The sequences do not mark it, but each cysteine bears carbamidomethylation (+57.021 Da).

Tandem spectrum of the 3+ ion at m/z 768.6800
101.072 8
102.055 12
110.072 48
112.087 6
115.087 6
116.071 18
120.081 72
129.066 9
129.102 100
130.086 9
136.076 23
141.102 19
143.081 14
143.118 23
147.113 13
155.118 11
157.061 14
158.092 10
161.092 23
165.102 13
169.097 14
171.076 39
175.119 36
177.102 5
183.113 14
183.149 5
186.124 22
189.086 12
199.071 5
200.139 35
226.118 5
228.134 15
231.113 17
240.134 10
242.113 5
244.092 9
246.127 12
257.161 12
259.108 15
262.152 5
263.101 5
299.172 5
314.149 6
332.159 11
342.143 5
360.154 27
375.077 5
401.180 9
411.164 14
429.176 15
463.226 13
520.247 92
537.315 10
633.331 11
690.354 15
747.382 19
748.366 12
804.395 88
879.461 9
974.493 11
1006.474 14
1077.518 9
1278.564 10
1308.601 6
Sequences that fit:
* [+42.0106]-QFTSSSSMKGSCGIGGGIGGGSSR - 0.90
Mods: acetylation on the N-terminus; Elemental formula: C91H150N30O36S2; Mass error: -3.8 ppm; Share of listed intensity explained: 41%; Measured neutral mass: 2303.018 Da; Residues whose order the peaks leave open: F2-C12, G13-I14, G20-S22
Fragment matches:
101.072 8 imm Q
102.055 12 unassigned
110.072 48 unassigned
112.087 6 imm R-NH3
115.087 6 unassigned
116.071 18 unassigned
120.081 72 imm F
129.066 9 unassigned
129.102 100 unassigned
130.086 9 unassigned
136.076 23 unassigned
141.102 19 unassigned
143.081 14 a1
143.118 23 unassigned
147.113 13 unassigned
155.118 11 unassigned
157.061 14 unassigned
158.092 10 y1-NH3
161.092 23 unassigned
165.102 13 unassigned
169.097 14 unassigned
171.076 39 b1
175.119 36 y1
177.102 5 unassigned
183.113 14 unassigned
183.149 5 unassigned
186.124 22 unassigned
189.086 12 unassigned
199.071 5 unassigned
200.139 35 unassigned
226.118 5 unassigned
228.134 15 int(GIG)
231.113 17 unassigned
240.134 10 unassigned
242.113 5 unassigned
244.092 9 unassigned
246.127 12 unassigned
257.161 12 unassigned
259.108 15 unassigned
262.152 5 y2
263.101 5 unassigned
299.172 5 unassigned
314.149 6 unassigned
332.159 11 y3-NH3
342.143 5 unassigned
360.154 27 unassigned
375.077 5 unassigned
401.180 9 b3-H2O
411.164 14 unassigned
429.176 15 unassigned
463.226 13 y5
520.247 92 y6
537.315 10 unassigned
633.331 11 y7
690.354 15 y8
747.382 19 y9
748.366 12 unassigned
804.395 88 y10
879.461 9 unassigned
974.493 11 y12
1006.474 14 unassigned
1077.518 9 unassigned
1278.564 10 unassigned
1308.601 6 unassigned

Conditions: Sample from Homo sapiens. Sample details: strain: HUVEC (primary human umbilical vein endothelial cells); material: endothelial cells; extract: cytoplasmic protein fraction; treatment: untreated control; method: Q Exactive, data-dependent acquisition, label-free. Protein digestion was performed with trypsin. The spectra were recorded with HCD fragmentation.